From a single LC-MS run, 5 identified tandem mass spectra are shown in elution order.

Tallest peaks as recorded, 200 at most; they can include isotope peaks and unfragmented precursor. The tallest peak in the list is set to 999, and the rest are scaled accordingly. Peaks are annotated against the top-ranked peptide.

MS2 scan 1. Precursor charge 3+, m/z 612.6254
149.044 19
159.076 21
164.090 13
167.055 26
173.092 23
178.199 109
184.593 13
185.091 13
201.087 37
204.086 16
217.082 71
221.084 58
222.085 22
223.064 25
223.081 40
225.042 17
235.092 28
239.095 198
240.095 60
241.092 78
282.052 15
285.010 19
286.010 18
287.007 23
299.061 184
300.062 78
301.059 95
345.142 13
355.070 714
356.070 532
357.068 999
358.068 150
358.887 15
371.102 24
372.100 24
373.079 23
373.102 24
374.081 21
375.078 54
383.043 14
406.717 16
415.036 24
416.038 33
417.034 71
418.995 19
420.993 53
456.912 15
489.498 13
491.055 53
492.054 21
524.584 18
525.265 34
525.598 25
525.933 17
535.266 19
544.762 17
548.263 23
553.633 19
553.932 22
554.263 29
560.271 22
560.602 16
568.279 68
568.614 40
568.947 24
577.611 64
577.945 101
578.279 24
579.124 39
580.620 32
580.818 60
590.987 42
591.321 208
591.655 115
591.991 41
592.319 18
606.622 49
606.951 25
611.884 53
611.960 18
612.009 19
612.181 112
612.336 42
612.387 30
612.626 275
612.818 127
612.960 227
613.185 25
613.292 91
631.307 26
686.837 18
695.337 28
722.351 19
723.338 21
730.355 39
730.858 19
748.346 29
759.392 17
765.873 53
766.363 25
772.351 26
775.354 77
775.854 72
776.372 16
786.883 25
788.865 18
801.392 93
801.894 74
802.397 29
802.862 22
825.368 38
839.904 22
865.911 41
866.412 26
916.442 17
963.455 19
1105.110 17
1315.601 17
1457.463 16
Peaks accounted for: 235.092 y2 +ES, 748.346 y8, 775.354 y16 2+, 159.076 b2 +SA, 631.307 b7, 759.392 b8 +K, 544.762 b11 2+ +AEE, 730.355 b15 2+, 765.873 b16 2+ +A, 801.392 b17 2+ +A, 865.911 b18 2+ +E, 217.082 y2-H2O, 406.717 b9-H2O 2+, 606.622 parent-H2O 3+, 612.626 parent 3+, 612.960 parent 3+ 13C, 613.292 parent 3+ 13C2, 730.858 b15 2+ 13C, 775.854 y16 2+ 13C, 801.894 b17 2+ 13C, 802.397 b17 2+ 13C2, 866.412 b18 2+ 13C
Leading candidate: SAKSAADKAEEGKDAAAES
Estimated confidence: 90%
Close rivals: none found
Source protein: Uncharacterized protein (LOC112275596, A0A2K1IJC3) | Neutral mass: 1834.854 Da

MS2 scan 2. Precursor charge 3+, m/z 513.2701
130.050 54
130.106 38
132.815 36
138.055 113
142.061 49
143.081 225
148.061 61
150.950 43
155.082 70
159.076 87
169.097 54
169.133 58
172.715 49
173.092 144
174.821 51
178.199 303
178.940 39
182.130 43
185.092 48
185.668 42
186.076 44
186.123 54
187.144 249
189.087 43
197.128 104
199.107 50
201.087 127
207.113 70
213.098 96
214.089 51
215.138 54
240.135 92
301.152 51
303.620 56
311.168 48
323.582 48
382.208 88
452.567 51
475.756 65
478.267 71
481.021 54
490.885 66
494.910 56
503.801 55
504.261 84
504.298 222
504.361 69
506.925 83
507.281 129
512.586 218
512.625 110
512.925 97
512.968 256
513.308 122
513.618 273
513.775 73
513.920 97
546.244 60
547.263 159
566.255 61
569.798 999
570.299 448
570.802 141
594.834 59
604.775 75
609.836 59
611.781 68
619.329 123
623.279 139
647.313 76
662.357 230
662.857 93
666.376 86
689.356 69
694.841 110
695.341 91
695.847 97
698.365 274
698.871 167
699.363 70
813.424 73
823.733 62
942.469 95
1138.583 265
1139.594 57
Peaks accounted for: 213.098 y2 +HG, 813.424 y8, 942.469 y9 +E, 1138.583 y11 +PV, 569.798 y11 2+, 619.329 y12 2+ +V, 698.365 y14 2+ +GT, 143.081 b2 +AA, 301.152 b4 +GT, 689.356 y14-H2O 2+, 382.208 b5-H2O, 570.299 y11 2+ 13C, 570.802 y11 2+ 13C2, 698.871 y14 2+ 13C, 1139.594 y11 13C
Leading candidate: AAGTVPVEGTGEKKHG
Estimated confidence: 90%
Close rivals: none found
Source protein: Dehydrin (LOC112290692, A0A7I4AP25) | Neutral mass: 1536.788 Da

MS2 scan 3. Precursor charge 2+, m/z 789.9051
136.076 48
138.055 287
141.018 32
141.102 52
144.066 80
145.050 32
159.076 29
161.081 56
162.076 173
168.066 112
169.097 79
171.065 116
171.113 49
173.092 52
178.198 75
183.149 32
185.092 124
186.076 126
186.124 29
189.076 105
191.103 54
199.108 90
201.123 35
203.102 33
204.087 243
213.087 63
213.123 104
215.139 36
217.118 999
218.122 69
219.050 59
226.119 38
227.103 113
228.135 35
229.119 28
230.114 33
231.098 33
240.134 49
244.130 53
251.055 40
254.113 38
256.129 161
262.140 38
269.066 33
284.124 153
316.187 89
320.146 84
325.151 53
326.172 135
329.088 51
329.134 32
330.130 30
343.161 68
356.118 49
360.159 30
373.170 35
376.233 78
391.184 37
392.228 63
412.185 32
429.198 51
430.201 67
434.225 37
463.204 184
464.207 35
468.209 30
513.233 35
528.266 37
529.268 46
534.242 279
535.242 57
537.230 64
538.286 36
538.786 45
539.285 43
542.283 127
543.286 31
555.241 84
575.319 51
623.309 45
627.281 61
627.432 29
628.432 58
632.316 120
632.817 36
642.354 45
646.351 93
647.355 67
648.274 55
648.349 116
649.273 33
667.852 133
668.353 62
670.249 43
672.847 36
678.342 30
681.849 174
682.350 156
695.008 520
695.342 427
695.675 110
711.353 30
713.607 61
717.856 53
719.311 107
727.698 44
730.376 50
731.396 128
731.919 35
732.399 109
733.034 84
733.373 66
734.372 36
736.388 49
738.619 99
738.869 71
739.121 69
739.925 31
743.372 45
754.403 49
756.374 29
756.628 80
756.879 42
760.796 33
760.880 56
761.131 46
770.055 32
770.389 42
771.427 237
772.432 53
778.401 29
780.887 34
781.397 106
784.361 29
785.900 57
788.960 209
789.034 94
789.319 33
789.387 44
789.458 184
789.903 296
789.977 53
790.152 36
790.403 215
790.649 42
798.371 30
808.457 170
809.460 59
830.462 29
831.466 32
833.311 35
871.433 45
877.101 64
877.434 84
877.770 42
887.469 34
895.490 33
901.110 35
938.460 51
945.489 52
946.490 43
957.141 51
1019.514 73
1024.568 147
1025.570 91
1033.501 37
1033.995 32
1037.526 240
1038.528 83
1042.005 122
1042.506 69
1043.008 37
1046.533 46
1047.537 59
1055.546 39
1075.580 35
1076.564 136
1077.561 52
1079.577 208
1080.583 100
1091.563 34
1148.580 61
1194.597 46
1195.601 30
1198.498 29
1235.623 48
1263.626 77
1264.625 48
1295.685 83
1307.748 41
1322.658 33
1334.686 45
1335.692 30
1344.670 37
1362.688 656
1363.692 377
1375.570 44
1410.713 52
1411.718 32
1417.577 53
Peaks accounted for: 217.118 y2 +PT, 316.187 y3 +V, 542.283 y5 +PE, 1024.568 y10, 1295.685 y13 +PSS, 648.349 y13 2+, 1410.713 y14 +D, 169.097 b2 +AP, 284.124 b3 +D, 468.209 b5 +PS, 555.241 b6 +S, 938.460 b10, 1037.526 b11 +V, 1263.626 b13 +PE, 632.316 b13 2+, 1362.688 b14 +V, 681.849 b14 2+, 730.376 b15 2+ +P, 199.108 y2-H2O, 537.230 b6-H2O, 1019.514 b11-H2O, 623.309 b13-H2O 2+, 1344.670 b14-H2O, 672.847 b14-H2O 2+, 141.102 a2, 256.129 a3, 1235.623 a13, 781.397 parent-NH3 2+, 789.903 parent 2+, 326.172 VPE internal, 343.161 SPGT internal, 218.122 y2 13C, 543.286 y5 13C, 632.817 b13 2+ 13C, 682.350 b14 2+ 13C, 790.403 parent 2+ 13C, 1025.570 y10 13C, 1038.528 b11 13C, 1264.625 b13 13C, 1363.692 b14 13C, 1411.718 y14 13C
Leading candidate: APDPSSPGTKVPEVPT
Estimated confidence: 99%
Close rivals: none found
Source protein: Uncharacterized protein (LOC112275091, A0A2K1IN77) | Neutral mass: 1577.796 Da

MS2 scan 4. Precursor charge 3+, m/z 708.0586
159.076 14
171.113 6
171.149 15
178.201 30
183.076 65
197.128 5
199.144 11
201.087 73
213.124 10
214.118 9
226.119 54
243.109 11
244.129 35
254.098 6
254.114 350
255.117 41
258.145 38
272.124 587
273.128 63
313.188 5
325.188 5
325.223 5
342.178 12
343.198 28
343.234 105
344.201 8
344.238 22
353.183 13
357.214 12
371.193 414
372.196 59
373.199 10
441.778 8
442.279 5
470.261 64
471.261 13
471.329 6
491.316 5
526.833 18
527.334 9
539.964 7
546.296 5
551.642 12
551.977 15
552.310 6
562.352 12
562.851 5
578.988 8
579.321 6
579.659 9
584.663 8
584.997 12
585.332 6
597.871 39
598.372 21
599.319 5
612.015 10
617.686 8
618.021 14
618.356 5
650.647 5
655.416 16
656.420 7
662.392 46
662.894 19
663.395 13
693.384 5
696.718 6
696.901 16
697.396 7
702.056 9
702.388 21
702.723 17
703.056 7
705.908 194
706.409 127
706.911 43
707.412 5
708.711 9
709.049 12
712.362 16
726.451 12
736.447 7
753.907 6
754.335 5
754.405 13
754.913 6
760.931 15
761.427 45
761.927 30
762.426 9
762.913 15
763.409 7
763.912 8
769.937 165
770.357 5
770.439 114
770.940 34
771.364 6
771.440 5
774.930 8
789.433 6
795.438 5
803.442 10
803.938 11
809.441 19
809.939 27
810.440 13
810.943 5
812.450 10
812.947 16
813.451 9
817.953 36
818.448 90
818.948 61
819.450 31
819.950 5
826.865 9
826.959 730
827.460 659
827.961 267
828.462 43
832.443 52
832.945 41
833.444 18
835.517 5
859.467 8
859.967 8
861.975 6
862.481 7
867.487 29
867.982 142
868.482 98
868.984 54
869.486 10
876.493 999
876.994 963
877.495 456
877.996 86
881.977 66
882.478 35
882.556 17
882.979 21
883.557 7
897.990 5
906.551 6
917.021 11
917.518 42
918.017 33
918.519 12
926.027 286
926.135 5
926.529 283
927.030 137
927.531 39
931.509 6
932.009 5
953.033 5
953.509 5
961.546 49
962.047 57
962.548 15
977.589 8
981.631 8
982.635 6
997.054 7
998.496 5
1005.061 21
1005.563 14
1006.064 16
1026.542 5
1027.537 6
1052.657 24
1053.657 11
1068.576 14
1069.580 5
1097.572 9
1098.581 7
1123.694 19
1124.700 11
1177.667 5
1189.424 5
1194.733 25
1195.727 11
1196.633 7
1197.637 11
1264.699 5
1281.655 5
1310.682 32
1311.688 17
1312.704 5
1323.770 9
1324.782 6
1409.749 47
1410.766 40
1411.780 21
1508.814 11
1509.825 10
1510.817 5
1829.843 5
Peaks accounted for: 343.234 y3 +PVK, 471.329 y4 +K, 655.416 y6 +PS, 726.451 y7 +A, 882.556 y8 +R, 441.778 y8 2+, 981.631 y9 +V, 491.316 y9 2+, 1052.657 y10 +A, 526.833 y10 2+, 1123.694 y11 +A, 562.352 y11 2+, 1194.733 y12 +A, 597.871 y12 2+, 1323.770 y13 +E, 662.392 y13 2+, 705.908 y14 2+ +S, 769.937 y15 2+ +Q, 826.959 y16 2+ +N, 876.493 y17 2+ +V, 926.027 y18 2+ +V, 617.686 y18 3+, 961.546 y19 2+ +A, 1005.061 y20 2+ +S, 201.087 b2 +[+42.0106]-AS, 272.124 b3 +A, 371.193 b4 +V, 470.261 b5 +V, 712.362 b7 +NQ, 325.223 y3-H2O, 696.901 y14-H2O 2+, 760.931 y15-H2O 2+, 761.427 y15-NH3 2+, 817.953 y16-H2O 2+, 818.448 y16-NH3 2+, 867.487 y17-H2O 2+, 867.982 y17-NH3 2+, 917.021 y18-H2O 2+, 917.518 y18-NH3 2+, 953.033 y19-NH3 2+, 183.076 b2-H2O, 254.114 b3-H2O, 353.183 b4-H2O, 244.129 a3, 343.198 a4, 702.056 parent-H2O 3+, 702.388 parent-NH3 3+, 159.076 SA internal, 171.113 AV internal, 171.149 VV-CO internal, 197.128 PV internal, 199.144 VV internal, 214.118 VN internal, 243.109 NQ internal, 258.145 SAV internal, 313.188 VVN internal, 342.178 VNQ internal, 357.214 SAVV internal, 255.117 b3-H2O 13C, 273.128 b3 13C, 344.201 a4 13C, 344.238 y3 13C, 372.196 b4 13C, 373.199 b4 13C2, 442.279 y8 2+ 13C, 471.261 b5 13C, 527.334 y10 2+ 13C, 562.851 y11 2+ 13C, 598.372 y12 2+ 13C, 618.021 y18 3+ 13C, 618.356 y18 3+ 13C2, 656.420 y6 13C, 662.894 y13 2+ 13C, 663.395 y13 2+ 13C2, 702.723 parent-NH3 3+ 13C, 703.056 parent-NH3 3+ 13C2, 706.409 y14 2+ 13C, 706.911 y14 2+ 13C2, 707.412 y14 2+ 13C3, 761.927 y15-NH3 2+ 13C, 762.426 y15-NH3 2+ 13C2, 770.439 y15 2+ 13C, 770.940 y15 2+ 13C2, 771.440 y15 2+ 13C3, 818.948 y16-NH3 2+ 13C, 819.450 y16-NH3 2+ 13C2, 819.950 y16-NH3 2+ 13C3, 827.460 y16 2+ 13C, 827.961 y16 2+ 13C2, 828.462 y16 2+ 13C3, 868.482 y17-NH3 2+ 13C, 868.984 y17-NH3 2+ 13C2, 869.486 y17-NH3 2+ 13C3, 876.994 y17 2+ 13C, 877.495 y17 2+ 13C2, 877.996 y17 2+ 13C3, 883.557 y8 13C, 918.017 y18-NH3 2+ 13C, 918.519 y18-NH3 2+ 13C2, 926.529 y18 2+ 13C, 927.030 y18 2+ 13C2, 927.531 y18 2+ 13C3, 962.047 y19 2+ 13C, 962.548 y19 2+ 13C2, 982.635 y9 13C, 1005.563 y20 2+ 13C, 1006.064 y20 2+ 13C2, 1053.657 y10 13C, 1124.700 y11 13C, 1195.727 y12 13C, 1324.782 y13 13C
Leading candidate: [+42.0106]-ASAVVNQSEAAAVRAPSKPVK
Estimated confidence: 99%
Close rivals: none found
Neutral mass: 2121.154 Da

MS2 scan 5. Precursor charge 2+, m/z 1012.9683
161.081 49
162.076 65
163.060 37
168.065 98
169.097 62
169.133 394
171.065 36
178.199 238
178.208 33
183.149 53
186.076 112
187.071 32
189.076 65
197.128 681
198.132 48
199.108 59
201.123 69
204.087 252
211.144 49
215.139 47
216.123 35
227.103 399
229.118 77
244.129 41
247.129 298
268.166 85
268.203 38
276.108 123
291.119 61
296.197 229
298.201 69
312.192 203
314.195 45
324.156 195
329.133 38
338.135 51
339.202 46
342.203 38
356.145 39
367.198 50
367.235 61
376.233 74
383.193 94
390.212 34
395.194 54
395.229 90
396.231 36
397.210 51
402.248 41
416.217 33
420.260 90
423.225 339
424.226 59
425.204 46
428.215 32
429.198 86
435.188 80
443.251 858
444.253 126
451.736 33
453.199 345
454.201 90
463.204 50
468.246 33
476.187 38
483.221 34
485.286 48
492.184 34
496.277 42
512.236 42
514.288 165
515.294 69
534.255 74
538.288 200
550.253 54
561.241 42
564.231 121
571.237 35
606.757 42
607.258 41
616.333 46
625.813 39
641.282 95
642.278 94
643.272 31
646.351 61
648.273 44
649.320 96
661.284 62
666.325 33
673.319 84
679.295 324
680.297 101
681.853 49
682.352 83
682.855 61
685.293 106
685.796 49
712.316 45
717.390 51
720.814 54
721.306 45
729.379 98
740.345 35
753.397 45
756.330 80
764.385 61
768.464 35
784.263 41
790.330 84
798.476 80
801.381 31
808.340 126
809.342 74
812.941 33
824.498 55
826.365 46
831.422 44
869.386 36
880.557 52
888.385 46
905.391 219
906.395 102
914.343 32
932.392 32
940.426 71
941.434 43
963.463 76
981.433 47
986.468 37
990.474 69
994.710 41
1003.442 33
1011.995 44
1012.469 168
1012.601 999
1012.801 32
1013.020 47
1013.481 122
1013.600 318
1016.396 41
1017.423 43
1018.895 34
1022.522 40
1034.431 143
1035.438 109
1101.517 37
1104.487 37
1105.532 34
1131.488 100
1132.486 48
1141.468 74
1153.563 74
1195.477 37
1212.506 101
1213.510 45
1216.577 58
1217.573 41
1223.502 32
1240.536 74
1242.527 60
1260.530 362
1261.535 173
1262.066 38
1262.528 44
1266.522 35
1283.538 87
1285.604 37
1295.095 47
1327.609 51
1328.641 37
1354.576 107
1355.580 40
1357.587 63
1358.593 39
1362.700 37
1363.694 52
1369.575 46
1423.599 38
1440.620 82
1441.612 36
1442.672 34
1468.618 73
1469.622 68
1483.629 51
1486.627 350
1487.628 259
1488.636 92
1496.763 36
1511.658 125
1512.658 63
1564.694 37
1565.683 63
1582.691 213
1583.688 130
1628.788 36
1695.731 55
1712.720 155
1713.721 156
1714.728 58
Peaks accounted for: 247.129 y2 +VE, 443.251 y4 +PV, 514.288 y5 +A, 1285.604 y13, 229.118 b2 +EV, 397.210 b4 +PA, 496.277 b5 +V, 740.345 b7 +DE, 869.386 b8 +E, 940.426 b9 +A, 1240.536 b12 +NGE, 1369.575 b13 +E, 1440.620 b14 +A, 1511.658 b15 +A, 1582.691 b16 +A, 1223.502 b12-NH3, 1423.599 b14-NH3, 1564.694 b16-H2O, 201.123 a2, 444.253 y4 13C, 515.294 y5 13C, 941.434 b9 13C, 1441.612 b14 13C, 1512.658 b15 13C, 1583.688 b16 13C
Leading candidate: EVPAVDEEANGEEAAAPVVE
Estimated confidence: 85%
Close rivals: none found
Source protein: Uncharacterized protein (LOC112274277, A0A2K1IR35) | Neutral mass: 2023.922 Da

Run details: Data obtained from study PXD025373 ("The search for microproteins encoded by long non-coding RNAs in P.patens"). This one is from Physcomitrium patens. Peptidomic mass spectrometry of the moss Physcomitrella patens was used to validate translation of small open reading frames predicted in long non-coding RNAs. Enzyme field: none; sample not digested. MS/MS on Q Exactive HF, fragmentation by HCD.